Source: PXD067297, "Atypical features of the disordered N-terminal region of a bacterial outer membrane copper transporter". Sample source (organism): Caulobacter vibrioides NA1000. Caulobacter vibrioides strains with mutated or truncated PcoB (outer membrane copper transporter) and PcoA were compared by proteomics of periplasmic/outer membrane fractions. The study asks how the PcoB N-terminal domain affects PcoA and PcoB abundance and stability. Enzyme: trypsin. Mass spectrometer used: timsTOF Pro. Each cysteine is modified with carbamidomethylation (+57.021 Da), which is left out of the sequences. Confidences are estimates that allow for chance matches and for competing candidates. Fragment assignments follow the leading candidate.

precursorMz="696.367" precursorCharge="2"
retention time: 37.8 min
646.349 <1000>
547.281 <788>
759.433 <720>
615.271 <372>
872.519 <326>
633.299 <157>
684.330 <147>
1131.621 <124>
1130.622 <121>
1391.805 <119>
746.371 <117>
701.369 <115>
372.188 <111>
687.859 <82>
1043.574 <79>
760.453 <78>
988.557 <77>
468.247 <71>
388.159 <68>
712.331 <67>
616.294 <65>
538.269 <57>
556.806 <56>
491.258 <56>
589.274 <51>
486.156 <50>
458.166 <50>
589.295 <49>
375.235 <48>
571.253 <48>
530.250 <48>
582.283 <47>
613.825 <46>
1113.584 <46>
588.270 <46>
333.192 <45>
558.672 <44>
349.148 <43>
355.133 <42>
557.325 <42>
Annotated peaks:
- b3, 349.148
- internal SGNL, 372.188
- y3, 375.235
- b4-H2O, 388.159
- y5-NH3, 530.250
- y5, 547.281
- y11-H2O++, 556.806
- y12-H2O++, 613.825
- b6, 633.299
- y6, 646.349
- precursor-NH3++, 687.859
- b7, 746.371
- y7, 759.433
- y8, 872.519
- y10, 1043.574
- y11-NH3, 1113.584
- y11, 1130.622
- y11 13C, 1131.621
Match: FNSGNLLVGDISR
Probability: 99%
Mods: none; Molecular formula: C60H98N18O20; Calculated mass: 1390.7205 Da; Protein match: Vitamin B12 receptor (CCNA_01826, A0A0H3C7I0); Protein positions: 131-143; Organism: Caulobacter vibrioides; Termini: one end was not made by the enzyme